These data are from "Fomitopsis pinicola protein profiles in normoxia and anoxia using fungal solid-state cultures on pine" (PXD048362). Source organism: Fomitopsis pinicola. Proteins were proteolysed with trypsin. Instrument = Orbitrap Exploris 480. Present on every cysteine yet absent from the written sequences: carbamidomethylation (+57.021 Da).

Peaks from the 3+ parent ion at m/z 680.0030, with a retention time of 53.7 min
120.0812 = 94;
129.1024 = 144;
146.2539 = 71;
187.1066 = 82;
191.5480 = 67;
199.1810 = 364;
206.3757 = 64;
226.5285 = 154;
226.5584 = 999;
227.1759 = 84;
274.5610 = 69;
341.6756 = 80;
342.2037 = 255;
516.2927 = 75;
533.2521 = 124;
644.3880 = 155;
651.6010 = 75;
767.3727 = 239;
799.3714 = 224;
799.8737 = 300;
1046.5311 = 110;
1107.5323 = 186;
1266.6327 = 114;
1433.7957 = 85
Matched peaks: immonium F = 120.0812, a2 = 199.1810, b2 = 227.1759, b3 = 342.2037, y4 = 516.2927, y5 = 644.3880, y14-CH4SO(2+) = 767.3727, y14(2+) = 799.3714, y14(2+) isotope = 799.8737, y9 = 1046.5311
First choice: LIDVPSM(+15.99)GYSAEDKPFPR
Reliability: good, 90%
Modifications: oxidation on M7; Precursor mass error: -0.3 ppm; Intensity explained: 45%; Bonds covered: 6 of 17; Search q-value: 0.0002; Order not shown by the fragments: P5-Y9, S10-D13, P15-R18